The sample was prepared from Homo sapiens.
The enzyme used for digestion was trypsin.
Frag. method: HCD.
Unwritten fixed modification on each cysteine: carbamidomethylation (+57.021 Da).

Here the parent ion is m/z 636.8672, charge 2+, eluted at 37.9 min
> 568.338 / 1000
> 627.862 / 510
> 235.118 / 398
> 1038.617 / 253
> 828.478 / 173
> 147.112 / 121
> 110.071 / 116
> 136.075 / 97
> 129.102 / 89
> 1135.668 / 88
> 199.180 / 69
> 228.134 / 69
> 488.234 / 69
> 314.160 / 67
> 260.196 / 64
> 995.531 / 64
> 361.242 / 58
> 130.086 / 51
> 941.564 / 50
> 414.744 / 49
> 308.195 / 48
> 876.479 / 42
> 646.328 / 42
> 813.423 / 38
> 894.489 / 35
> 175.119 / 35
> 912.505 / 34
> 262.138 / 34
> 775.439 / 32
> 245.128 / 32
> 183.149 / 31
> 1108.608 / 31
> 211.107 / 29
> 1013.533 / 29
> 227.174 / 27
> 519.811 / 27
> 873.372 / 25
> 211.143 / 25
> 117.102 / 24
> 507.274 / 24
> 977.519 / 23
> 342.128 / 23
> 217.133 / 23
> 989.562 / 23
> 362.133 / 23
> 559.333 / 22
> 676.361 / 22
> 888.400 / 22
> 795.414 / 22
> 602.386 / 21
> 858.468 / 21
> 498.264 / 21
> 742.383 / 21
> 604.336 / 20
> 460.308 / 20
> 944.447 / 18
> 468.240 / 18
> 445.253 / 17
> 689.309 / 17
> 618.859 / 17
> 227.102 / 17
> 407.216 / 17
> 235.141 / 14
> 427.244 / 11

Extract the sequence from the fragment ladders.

For the precursor at m/z 636.8672 in charge state 2+, the neutral mass is 1271.720 Da.

y series from the C-terminal end, starting value H2O + H+ (19.018):
y1 147.112: +128.094 = K
y2 260.196: +113.084 = L/I
y3 361.242: +101.046 = T
y4 460.308: +99.066 = V
y6 602.386: +142.078 = maybe A + A
y8 828.478: +226.092 = possibly E + P
y9 941.564: +113.086 = L/I
y10 1038.617: +97.053 = P
y11 1135.668: +97.051 = P
Step from the last y ion to MH+: 137.06 = H

In the b series, reading runs from the N-terminus and begins at a proton (1.007):
b2 235.118: +234.111 = possibly A + Y, or F + S, or H + P
b4 445.253: +210.135 = possibly L/I + P
b? 742.383: +297.130 = an unresolved gap
b? 813.423: +71.040 = A
b? 1013.533: +200.110 = possibly L/I + S, or T + V
Spacing between the final b ion and MH+ minus water: 241.18 = possibly K + L/I

The complement of y 602.386 lies 71.03 from b 742.383: A

So far the sequence reads HPPL[226.092]AAVTLK, with masses in place of the unread parts. Leu and Ile weigh the same, so both are written L.

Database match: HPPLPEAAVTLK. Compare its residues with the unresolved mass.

226.092 Da is PE, whose residues add up to 226.095.
The peptide's calculated mass is 1271.724 Da.

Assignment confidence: 99%
Peak identities: y11(2+) (568.338); p-18(2+) (627.862); b2 (235.118); y10 (1038.617); y8 (828.478); y1 (147.112); Imm-H (110.071); y1-18 (129.102); y11 (1135.668); b3-18 (314.160); y2 (260.196); b10-18 (995.531); y3 (361.242); y1-17 (130.086); y9 (941.564); y8(2+) (414.744); int. PPL (308.195); b8 (813.423); b9-18 (894.489); int. PL-28 (183.149); b11-18 (1108.608); b10 (1013.533); y10(2+) (519.811); int. PL (211.143); b10(2+) (507.274); y11-18(2+) (559.333); b8-18 (795.414); y6 (602.386); b10-18(2+) (498.264); b7 (742.383); y4 (460.308); int. PEAAV (468.240); b4 (445.253); int. PE (227.102); b8(2+) (407.216); b4-18 (427.244)